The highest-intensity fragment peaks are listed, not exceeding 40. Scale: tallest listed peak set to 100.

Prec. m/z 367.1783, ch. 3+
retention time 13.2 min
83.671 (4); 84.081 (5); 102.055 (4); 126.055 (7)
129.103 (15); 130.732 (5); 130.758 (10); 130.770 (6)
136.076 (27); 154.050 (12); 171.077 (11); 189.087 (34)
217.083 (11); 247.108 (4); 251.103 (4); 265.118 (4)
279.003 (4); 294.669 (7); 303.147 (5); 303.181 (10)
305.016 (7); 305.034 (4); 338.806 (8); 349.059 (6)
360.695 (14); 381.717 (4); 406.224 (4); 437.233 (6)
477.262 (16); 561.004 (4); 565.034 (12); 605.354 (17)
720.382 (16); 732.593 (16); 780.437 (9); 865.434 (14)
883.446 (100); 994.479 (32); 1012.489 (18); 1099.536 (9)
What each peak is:
  406.224 y3
  477.262 y4
  605.354 y5
  303.181 y5++
  720.382 y6
  360.695 y6++
  883.446 y7
  1012.489 y8
  217.083 b2
  294.669 y5-NH3++
  865.434 y7-H2O
  994.479 y8-H2O
  189.087 a2
  84.081 immonium K-NH3
  102.055 immonium E
  136.076 immonium Y
ID: SEYDKARKC
Confidence in the match: confident, 99%
Modifications: none; Elemental formula: C45H74N14O16S; Calculated monoisotopic mass: 1098.5128 Da; Precursor error: +0.3 ppm; Explained intensity: 65%; Bond coverage: 6 of 8; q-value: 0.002; Species: Homo sapiens; Measured neutral mass: 1098.513 Da

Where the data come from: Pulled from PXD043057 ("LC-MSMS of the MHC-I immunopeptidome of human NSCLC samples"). In terms of species, the sample is from Homo sapiens. Recorded for this sample: material: lung tumor tissue; clinical group: non-small cell lung carcinoma; extract: MHC class I immunoprecipitation (W6/32), eluted peptides. Digestion: none; peptides measured without protease treatment. Mass spectrometer: orbitrap.